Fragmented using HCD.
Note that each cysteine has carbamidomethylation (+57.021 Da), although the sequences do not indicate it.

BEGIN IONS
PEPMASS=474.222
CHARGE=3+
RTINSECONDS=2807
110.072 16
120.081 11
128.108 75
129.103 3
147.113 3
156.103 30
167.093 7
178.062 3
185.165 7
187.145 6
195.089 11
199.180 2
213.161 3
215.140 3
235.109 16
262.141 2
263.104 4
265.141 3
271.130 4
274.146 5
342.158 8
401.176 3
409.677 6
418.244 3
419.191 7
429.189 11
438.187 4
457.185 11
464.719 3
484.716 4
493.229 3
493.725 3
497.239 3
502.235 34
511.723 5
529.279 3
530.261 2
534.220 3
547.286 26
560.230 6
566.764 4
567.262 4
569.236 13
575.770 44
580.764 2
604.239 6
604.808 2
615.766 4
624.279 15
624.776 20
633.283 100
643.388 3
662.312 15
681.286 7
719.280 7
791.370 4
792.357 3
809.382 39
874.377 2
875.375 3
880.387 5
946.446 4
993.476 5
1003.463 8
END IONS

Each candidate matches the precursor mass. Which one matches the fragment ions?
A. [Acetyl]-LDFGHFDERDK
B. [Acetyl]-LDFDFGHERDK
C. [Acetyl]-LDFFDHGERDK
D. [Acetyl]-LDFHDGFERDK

Choice A, [Acetyl]-LDFGHFDERDK.

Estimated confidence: near certain, 99%
Explained peaks: 110.072 is imm H; 120.081 is imm F; 128.108 is a1+; 129.103 is y1-H2O+; 147.113 is y1+; 156.103 is b1+; 167.093 is int. GH-CO; 195.089 is int. GH; 235.109 is int. DF-CO; 262.141 is y2+; 263.104 is int. DF; 265.141 is y4-H2O++; 271.130 is b2+; 274.146 is y4++; 342.158 is int. FGH; 401.176 is int. DER; 418.244 is y3+; 457.185 is int. DFGH; 464.719 is y7-H2O++; 493.229 is y8-H2O++; 493.725 is y8-NH3++; 502.235 is y8++; 529.279 is y4-H2O+; 530.261 is y4-NH3+; 547.286 is y4+; 566.764 is y9-H2O++; 567.262 is y9-NH3++; 575.770 is y9++; 624.279 is y10-H2O++; 624.776 is y10-NH3++; 633.283 is y10++; 662.312 is y5+; 791.370 is y6-H2O+; 792.357 is y6-NH3+; 809.382 is y6+; 874.377 is b7+; 946.446 is y7+; 1003.463 is y8+